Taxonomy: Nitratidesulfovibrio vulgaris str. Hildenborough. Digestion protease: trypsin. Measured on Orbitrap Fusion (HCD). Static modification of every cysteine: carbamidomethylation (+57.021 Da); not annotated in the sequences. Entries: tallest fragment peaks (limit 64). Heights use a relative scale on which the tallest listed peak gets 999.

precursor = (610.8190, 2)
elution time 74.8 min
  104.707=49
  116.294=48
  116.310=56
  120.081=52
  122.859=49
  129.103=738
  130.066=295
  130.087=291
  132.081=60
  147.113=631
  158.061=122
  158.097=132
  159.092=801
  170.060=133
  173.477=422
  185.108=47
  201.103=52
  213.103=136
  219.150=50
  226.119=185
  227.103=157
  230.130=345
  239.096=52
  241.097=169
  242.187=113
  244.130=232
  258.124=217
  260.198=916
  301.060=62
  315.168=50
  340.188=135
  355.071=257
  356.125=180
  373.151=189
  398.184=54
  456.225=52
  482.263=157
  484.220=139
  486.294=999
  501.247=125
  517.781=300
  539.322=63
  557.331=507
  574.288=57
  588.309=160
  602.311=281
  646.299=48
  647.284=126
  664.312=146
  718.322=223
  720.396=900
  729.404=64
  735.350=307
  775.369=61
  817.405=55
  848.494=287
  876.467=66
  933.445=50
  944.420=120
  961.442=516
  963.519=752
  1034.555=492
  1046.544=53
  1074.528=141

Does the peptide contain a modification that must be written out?
The answer is no.

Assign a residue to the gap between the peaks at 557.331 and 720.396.
The separation is 163.065, consistent with tyrosine (Y) at residue mass 163.063.

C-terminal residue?
K, lysine.

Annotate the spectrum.
y1-H2O 129.103, y1-NH3 130.087, y1 147.113, immonium W 159.092, internal PE 227.103, a2 230.130, y2-H2O 242.187, internal DK 244.130, b2 258.124, y2 260.198, internal ADK 315.168, internal PEL 340.188, b3 373.151, y8^2 482.263, b4-NH3 484.220, y4 486.294, b4 501.247, y9^2 517.781, y5-H2O 539.322, y5 557.331, prec-NH3^2 602.311, b5-H2O 646.299, b5-NH3 647.284, b5 664.312, b6-NH3 718.322, y6 720.396, b6 735.350, y7 848.494, a8 933.445, b8-NH3 944.420, b8 961.442, y8 963.519, y9 1034.555, b9 1074.528

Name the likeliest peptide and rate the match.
{"WADKYAPELK": "99%"}